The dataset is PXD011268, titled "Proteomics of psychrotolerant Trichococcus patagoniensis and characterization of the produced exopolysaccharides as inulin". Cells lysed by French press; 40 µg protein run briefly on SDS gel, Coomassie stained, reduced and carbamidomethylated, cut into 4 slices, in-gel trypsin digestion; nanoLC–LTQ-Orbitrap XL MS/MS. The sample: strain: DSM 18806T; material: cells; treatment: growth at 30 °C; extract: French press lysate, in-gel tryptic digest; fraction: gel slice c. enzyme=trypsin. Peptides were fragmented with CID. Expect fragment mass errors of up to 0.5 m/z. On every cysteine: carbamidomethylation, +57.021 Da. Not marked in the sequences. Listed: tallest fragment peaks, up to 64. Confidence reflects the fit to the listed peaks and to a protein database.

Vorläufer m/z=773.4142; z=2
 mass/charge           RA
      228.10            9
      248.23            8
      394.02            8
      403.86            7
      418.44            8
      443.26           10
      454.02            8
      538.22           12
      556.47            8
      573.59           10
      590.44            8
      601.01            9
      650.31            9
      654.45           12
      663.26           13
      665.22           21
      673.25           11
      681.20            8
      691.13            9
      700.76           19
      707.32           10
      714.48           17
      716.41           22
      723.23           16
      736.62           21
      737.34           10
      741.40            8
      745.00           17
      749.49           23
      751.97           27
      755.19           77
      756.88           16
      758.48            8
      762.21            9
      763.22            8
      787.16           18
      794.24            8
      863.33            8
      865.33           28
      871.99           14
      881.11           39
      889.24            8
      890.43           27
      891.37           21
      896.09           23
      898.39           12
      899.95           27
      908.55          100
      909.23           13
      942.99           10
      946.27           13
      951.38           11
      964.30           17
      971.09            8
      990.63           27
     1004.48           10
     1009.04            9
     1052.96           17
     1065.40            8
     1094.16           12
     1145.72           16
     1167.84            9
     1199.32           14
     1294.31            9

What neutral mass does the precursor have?
(m/z − 1.00728) × 2 = 1544.814 Da.

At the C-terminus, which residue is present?
K, lysine.

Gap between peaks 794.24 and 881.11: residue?
Gap of 86.87 observed, consistent with residue mass 87.03 for serine (S).

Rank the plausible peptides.
GFLYTVLSSSGSISK (prob. 99%)

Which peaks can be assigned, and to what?
881.11 (b8), 865.33 (y9), 751.97 (y8), 665.22 (y7), 964.30 (y10), 1199.32 (b12), 946.27 (y10-18), 663.26 (b6-18), 1294.31 (b13-18), 794.24 (b7), 1065.40 (y11), 681.20 (b6), 863.33 (b8-18)